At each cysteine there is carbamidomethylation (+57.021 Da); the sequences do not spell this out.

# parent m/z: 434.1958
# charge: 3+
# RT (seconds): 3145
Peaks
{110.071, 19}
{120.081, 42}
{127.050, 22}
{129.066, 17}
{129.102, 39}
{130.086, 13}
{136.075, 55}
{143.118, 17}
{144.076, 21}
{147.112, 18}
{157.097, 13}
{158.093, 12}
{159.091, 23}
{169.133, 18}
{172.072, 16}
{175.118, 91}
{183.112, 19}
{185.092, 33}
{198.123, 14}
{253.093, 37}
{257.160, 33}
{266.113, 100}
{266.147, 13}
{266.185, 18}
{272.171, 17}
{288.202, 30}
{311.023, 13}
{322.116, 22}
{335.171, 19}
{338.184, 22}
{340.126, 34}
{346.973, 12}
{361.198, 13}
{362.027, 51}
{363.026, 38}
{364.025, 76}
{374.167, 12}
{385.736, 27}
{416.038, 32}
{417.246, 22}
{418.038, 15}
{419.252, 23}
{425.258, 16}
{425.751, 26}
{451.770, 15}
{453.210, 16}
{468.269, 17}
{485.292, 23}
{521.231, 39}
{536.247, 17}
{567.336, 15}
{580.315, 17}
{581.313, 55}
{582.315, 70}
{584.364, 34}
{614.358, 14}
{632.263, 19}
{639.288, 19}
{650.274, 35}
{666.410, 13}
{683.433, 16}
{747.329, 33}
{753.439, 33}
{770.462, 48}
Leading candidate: DHSLTPECWR (prob. 99%)
PTMs: only the fixed ones
Chemical formula: C55H81N17O18S
Precursor error: -0.8 ppm
Cleavages seen: 8 of 9
Peaks accounted for: 175.118 [y1], 521.231 [y3], 253.093 [b2], 650.274 [y4], 340.126 [b3], 747.329 [y5], 159.091 [imm. W], 322.116 [b3-H2O], 338.184 [int HSL], 127.050 [b2^2+], 632.263 [y4-H2O], 110.071 [imm. H], 536.247 [b5-H2O], 453.210 [b4], 361.198 [y2], 158.093 [y1-NH3], 374.167 [y5^2+]

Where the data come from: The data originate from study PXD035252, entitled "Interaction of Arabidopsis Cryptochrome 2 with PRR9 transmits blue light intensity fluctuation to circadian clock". Species: Arabidopsis thaliana. Sample details: genotype: PRR9:PRR9-GFP transgenic; material: seedlings; treatment: blue light 40 µmol m-2 s-1; time: 5 h blue light from ZT0 (ZT5); medium: MS medium with 3% sucrose; extract: GFP-Trap immunoprecipitation of PRR9-GFP, on-bead trypsin digest. Digest: trypsin. Acquisition: HCD on Orbitrap Fusion Lumos.